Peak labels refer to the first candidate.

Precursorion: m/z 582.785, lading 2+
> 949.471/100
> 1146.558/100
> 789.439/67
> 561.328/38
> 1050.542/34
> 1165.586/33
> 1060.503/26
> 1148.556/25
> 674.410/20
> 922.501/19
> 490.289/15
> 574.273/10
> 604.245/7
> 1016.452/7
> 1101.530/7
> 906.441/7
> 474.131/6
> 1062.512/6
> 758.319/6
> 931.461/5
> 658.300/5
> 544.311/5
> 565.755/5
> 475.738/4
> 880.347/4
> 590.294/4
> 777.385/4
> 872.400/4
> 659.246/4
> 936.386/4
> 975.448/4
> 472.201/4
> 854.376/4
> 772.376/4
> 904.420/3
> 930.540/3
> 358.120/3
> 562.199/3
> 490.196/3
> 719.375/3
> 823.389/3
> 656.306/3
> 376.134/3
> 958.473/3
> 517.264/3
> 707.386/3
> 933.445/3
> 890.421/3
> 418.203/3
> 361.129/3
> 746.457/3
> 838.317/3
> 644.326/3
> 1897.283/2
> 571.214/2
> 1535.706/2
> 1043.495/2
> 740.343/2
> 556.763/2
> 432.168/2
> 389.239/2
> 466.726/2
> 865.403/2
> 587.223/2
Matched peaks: y3 +LEK 389.239, y4 +T 490.289, y5 +A 561.328, y6 +I 674.410, y7 +D 789.439, y8 +C(+57.02) 949.471, b3 +NTC(+57.02) 376.134, b5 +DI 604.245, y8-H2O 931.461, y8-NH3(2+) 466.726, b3-H2O 358.120, b4-NH3 474.131, b5-NH3 587.223, b7-H2O 758.319, parent-NH3(2+) 574.273, int(TC(+57.02)DI) 490.196
Sequences that fit:
1. NTC(+57.02)DIATLEK | 0.99
Elemental formula: C47H81N13O19S
Monoisotopic mass: 1163.5492 Da
Share of listed intensity explained: 43%
Bonds covered: 6 of 9
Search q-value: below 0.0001
Measured neutral mass: 1163.555 Da
Order not shown by the fragments: N1-T2, L8-K10

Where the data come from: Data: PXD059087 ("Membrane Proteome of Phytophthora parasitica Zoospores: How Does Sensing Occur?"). Species sampled: Phytophthora nicotianae. The study asks which membrane proteins of Phytophthora parasitica zoospores could mediate environmental sensing, and whether they are polarized between flagella and cell body. Flagella and cell bodies were separated by vortexing, enriched for membrane proteins, gel-fractionated into bands and analysed by label-free LC-MS/MS in four biological replicates per fraction. Recorded for this sample: material: zoospore flagella membrane fraction; time: zoospore stage; medium: V8 liquid medium, then 2% water agar for 7 days, zoospores released in water; extract: membrane-enriched (Mem-PER), SDS-PAGE gel band in-gel tryptic digest. The proteins underwent trypsin digestion. The instrument in this experiment was timsTOF Pro.